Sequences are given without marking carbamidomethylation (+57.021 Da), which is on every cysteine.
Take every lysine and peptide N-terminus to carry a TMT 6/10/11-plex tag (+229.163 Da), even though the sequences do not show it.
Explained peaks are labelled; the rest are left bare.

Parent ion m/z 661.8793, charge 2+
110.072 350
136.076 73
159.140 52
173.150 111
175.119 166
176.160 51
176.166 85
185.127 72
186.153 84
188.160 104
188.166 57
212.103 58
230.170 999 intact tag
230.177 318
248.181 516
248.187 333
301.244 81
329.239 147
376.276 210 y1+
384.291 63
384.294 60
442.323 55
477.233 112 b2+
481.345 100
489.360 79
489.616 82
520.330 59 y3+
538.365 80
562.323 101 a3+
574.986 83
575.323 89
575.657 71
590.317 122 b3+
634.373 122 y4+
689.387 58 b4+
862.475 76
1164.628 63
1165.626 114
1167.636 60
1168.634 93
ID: SCLVNSGK - 0.90
Modified residues: only the fixed ones
Molecular formula: C50[13C]8H101N13[15N]2O17S
Calculated mass: 1321.7430 Da
Matched intensity: 32%
Bond coverage: 5 of 7
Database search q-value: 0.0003
Species: Homo sapiens
Precursor neutral mass: 1321.744 Da

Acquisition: The sample is from Homo sapiens. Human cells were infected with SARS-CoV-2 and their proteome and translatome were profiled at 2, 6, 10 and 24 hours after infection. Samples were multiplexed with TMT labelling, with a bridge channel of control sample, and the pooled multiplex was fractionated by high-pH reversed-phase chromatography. Cleaved with trypsin. Mass spectrometer Q Exactive HF, fragmentation HCD.